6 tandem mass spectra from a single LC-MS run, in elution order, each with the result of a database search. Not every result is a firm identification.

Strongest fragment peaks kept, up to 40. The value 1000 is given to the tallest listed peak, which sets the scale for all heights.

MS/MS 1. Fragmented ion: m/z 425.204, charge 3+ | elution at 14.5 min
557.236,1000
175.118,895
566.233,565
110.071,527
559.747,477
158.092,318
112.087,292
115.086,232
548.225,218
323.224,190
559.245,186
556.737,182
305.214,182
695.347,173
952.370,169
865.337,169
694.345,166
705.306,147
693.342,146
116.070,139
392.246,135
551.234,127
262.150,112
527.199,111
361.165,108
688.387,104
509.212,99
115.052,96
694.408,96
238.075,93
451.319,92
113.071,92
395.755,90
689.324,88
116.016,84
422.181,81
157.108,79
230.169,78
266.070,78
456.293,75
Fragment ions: 175.12 (y1), 262.15 (y2), 422.18 (y3), 509.21 (y4), 566.23 (y5), 392.25 (b1), 157.11 (y1-H2O), 158.09 (y1-NH3), 548.23 (y5-H2O), 705.31 (y6-NH3), 865.34 (y7-NH3), 112.09 (immonium R-NH3), 305.21 (cleaved tag)
Putative peptide: (tmtpro)-SC(cam)RGSC(cam)SR (prob. 0.95)
Mods: a TMTpro tag on the N-terminus, carbamidomethylation on C2 and carbamidomethylation on C6 | Intensity explained: 40% | Protein match: Fibrinogen alpha chain (FGA, P02671) | Taxon: Homo sapiens | Residues whose order the peaks leave open: C2-R3

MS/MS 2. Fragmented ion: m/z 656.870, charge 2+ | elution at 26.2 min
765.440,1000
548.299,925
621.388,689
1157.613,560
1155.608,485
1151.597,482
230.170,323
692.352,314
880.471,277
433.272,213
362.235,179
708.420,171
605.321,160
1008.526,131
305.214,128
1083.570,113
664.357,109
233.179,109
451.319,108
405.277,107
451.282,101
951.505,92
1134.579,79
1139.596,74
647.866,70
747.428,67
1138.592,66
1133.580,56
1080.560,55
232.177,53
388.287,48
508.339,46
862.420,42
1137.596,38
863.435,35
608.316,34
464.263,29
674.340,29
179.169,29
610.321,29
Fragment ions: none made
Putative peptide: no confident match

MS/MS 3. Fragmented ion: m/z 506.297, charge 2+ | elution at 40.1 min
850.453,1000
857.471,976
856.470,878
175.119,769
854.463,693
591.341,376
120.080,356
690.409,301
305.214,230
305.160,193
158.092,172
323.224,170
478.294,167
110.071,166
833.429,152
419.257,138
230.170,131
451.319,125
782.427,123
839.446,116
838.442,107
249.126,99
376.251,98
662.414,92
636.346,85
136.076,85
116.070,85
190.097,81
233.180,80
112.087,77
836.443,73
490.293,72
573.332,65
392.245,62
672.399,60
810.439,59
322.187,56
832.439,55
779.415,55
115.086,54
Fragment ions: 175.12 (y1), 322.19 (y2), 636.35 (y6), 376.25 (b1), 490.29 (b3), 591.34 (b4), 690.41 (b5), 158.09 (y1-NH3), 305.16 (y2-NH3), 573.33 (b4-H2O), 672.40 (b5-H2O), 662.41 (a5), 112.09 (immonium R-NH3), 120.08 (immonium F), 305.21 (cleaved tag)
Putative peptide: (tmtpro)-AGGTVFR (prob. 0.85)
Mods: a TMTpro tag on the N-terminus | Intensity explained: 34% | Protein match: ADAMTS-like protein 4 (ADAMTSL4, Q6UY14) | Taxon: Homo sapiens | Residues whose order the peaks leave open: none

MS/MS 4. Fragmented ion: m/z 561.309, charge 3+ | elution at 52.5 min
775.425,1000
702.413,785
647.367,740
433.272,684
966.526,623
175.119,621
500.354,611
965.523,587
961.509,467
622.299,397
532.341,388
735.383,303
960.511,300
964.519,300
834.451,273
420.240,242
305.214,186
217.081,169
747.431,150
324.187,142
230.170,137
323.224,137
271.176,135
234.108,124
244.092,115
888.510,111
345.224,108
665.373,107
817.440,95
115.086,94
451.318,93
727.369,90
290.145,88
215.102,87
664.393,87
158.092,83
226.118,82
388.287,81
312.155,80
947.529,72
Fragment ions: none made
Putative peptide: unassigned

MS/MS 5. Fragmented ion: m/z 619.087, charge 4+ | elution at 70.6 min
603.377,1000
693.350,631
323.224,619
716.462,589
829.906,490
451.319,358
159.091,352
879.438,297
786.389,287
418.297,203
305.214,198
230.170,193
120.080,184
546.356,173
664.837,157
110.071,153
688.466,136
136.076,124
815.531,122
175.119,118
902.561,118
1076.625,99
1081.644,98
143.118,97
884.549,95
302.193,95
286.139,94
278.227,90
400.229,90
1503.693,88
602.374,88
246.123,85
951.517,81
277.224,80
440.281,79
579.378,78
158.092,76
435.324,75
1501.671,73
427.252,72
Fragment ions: none made
Putative peptide: no confident match

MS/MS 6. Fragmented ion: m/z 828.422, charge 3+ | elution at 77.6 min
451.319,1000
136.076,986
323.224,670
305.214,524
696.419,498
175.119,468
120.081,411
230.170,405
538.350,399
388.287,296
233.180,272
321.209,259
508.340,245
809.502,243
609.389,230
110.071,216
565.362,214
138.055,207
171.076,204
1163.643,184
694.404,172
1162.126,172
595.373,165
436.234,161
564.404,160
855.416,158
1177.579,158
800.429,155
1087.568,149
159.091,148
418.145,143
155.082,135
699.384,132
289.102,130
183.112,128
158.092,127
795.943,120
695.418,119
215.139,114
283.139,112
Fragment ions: none made
Putative peptide: none found

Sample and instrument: The sample was prepared from Homo sapiens. The protease used was trypsin. The instrument was Orbitrap Exploris 480, and the fragmentation method was HCD.